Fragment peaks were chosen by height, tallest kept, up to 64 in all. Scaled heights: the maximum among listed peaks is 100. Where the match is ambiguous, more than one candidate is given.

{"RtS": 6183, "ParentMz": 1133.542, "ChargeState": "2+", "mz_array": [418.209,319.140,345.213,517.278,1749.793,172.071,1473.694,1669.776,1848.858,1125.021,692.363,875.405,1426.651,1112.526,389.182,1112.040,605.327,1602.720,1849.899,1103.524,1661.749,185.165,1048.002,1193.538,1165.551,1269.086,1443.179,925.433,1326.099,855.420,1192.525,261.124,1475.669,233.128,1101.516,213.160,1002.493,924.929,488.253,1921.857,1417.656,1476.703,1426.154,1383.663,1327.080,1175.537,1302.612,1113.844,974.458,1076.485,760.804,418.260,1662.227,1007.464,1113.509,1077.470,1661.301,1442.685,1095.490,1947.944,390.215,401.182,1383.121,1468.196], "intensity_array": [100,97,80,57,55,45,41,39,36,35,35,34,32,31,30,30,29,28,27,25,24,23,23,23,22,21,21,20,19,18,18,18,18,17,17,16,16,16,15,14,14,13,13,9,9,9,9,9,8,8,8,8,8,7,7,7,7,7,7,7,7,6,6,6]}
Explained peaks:
345.213,y3 +PTK
605.327,y5 +PY
692.363,y6 +S
855.420,y7 +Y
1002.493,y8 +F
1165.551,y9 +Y
1302.612,y10 +H
1473.694,y12 +GN
1602.720,y13 +E
1749.793,y14 +F
875.405,y14++
1848.858,y15 +V
924.929,y15++
1947.944,y16 +V
974.458,y16++
1048.002,y17++ +F
172.071,b1 +[+43.0058]-Q
319.140,b2 +F
418.209,b3 +V
517.278,b4 +V
1101.516,b9
1661.749,b13
1921.857,b15 +PY
401.182,b3-NH3
390.215,a3
1125.021,precursor-NH3++
233.128,internal PY-CO
261.124,internal PY
925.433,y15++ 13C
Proposed peptides:
  [+43.0058]-QFVVFEGNHYFYSPYPTK	0.90
Chemical formula: C110H144N24O29
Backbone bonds with an ion: 13 of 17
Source protein: Dolichyl-diphosphooligosaccharide--protein glycosyltransferase subunit 1 (RPN1, P04843)
Organism: Homo sapiens

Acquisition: Derived from Homo sapiens. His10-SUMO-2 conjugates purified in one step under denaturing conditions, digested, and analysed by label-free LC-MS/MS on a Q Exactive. Sample details: strain: U2OS; extract: His10-SUMO-2 conjugate purification (denaturing). Digestion protease: trypsin. The data were collected using HCD fragmentation.